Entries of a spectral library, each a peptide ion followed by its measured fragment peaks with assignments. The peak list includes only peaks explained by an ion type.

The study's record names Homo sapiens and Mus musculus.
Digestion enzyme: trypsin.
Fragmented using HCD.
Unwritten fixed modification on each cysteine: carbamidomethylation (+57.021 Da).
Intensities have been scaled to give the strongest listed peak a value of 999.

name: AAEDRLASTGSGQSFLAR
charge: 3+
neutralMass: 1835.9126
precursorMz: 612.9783
"Product m/z","abundance","ion"
"115.086","628","a2"
"120.081","264","Imm-F"
"143.081","509","b2"
"145.061","121","int. GS"
"159.076","117","int. AS"
"175.119","428","y1"
"201.086","115","int. AE"
"246.155","434","y2"
"359.240","227","y3"
"424.715","109","y8-NH3^2+"
"506.307","293","y4"
"593.340","999","y5"
"656.333","246","b6"
"704.378","195","y6-NH3"
"709.369","118","b7-H2O"
"721.408","394","y6"
"727.370","542","b7"
"761.390","192","y7-NH3"
"778.420","599","y7"
"783.418","169","y15^2+"
"796.396","181","b16^2+"
"814.407","458","b8"
"838.927","109","y16-H2O^2+"
"839.409","145","y16-NH3^2+"
"847.431","143","y8-H2O"
"847.928","719","y16^2+"
"865.445","460","y8"
"874.446","106","y17-H2O^2+"
"883.443","212","y17^2+"
"887.451","128","a9"
"898.433","119","b9-NH3"
"915.452","320","b9"
"922.466","532","y9"
"972.467","383","b10"
"1023.508","118","y10"
"1059.508","209","b11"
"1110.542","154","y11"
"1116.532","160","b12"
Est. probability: 99%

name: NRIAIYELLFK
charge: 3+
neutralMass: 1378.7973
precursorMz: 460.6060
"Product m/z","abundance","ion"
"112.087","78","Imm-R-NH3"
"120.081","965","Imm-F"
"129.102","648","y1-H2O"
"130.086","299","y1-NH3"
"136.076","999","Imm-Y"
"147.113","559","y1"
"215.139","164","int. EL-CO"
"243.135","124","int. EL"
"265.117","137","int. YE-CO"
"271.154","122","b2"
"293.114","182","int. YE"
"294.182","358","y2"
"384.237","144","b3"
"406.198","190","int. IYE"
"407.266","143","y3"
"427.280","121","a4"
"455.273","778","b4"
"519.283","79","int. IYEL"
"520.348","157","y4"
"540.363","254","a5"
"568.361","420","b5"
"649.390","197","y5"
"731.421","119","b6"
"812.457","233","y6"
"860.456","105","b7"
Est. probability: 99%

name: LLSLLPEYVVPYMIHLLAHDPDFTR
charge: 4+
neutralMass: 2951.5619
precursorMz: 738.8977
"Product m/z","abundance","ion"
"110.071","139","Imm-H"
"120.081","157","Imm-F"
"136.076","235","Imm-Y"
"173.129","103","int. LS-CO"
"199.109","97","int. PE-CO"
"199.180","289","a2"
"201.123","223","int. LS"
"227.103","335","int. PE"
"227.176","186","b2"
"296.198","195","b3-H2O"
"314.208","209","b3"
"390.166","319","int. PEY"
"409.284","117","b4-H2O"
"423.233","141","y3"
"427.293","131","b4"
"489.234","139","int. PEYV"
"609.301","141","y15^3+"
"635.307","464","y5"
"661.339","104","y11^2+"
"783.403","124","y13^2+"
"887.408","120","y7"
"913.458","999","y15^2+"
"958.434","162","y8"
"962.996","254","y16^2+"
"963.491","328","y16^2+ isotope"
"1012.510","144","y17^2+"
"1071.517","154","y9"
"1094.049","170","y18^2+"
Est. probability: 99%